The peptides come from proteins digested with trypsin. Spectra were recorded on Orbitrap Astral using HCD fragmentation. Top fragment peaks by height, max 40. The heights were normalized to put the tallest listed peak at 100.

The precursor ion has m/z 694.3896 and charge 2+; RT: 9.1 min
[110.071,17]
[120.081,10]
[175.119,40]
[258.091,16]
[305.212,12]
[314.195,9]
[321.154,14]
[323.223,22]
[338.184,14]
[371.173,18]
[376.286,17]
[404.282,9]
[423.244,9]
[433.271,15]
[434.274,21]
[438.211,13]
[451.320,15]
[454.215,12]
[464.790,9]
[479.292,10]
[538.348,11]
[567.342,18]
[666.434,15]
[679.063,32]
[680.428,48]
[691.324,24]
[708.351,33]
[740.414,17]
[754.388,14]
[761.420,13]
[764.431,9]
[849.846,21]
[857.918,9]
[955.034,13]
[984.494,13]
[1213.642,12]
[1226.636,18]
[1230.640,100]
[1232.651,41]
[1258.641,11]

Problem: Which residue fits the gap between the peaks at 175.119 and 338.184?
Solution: The gap is 163.065, which matches tyrosine (Y), residue mass 163.063.

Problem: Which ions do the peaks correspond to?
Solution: 175.119 y1 +R, 338.184 y2 +Y, 708.351 y5 +PC(+57.02)I, 984.494 y7 +YL, 404.282 b1 +(+304.21)-V, 567.342 b2 +Y, 680.428 b3 +L, 1213.642 b7, 321.154 y2-NH3, 691.324 y5-NH3, 376.286 a1, 371.173 int(LPC(+57.02)), 305.212 tag ion

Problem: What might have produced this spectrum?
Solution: (+304.21)-VYLPC(+57.02)IYR [very high, 98%]

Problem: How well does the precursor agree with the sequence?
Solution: m/z calculated: 694.3900. Resulting error: -0.6 ppm.

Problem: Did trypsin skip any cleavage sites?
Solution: Count: 0.

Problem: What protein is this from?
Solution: Methanethiol oxidase (SELENBP1, Q13228), residues 27 to 34.

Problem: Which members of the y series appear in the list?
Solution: y1, y2, y5 and y7.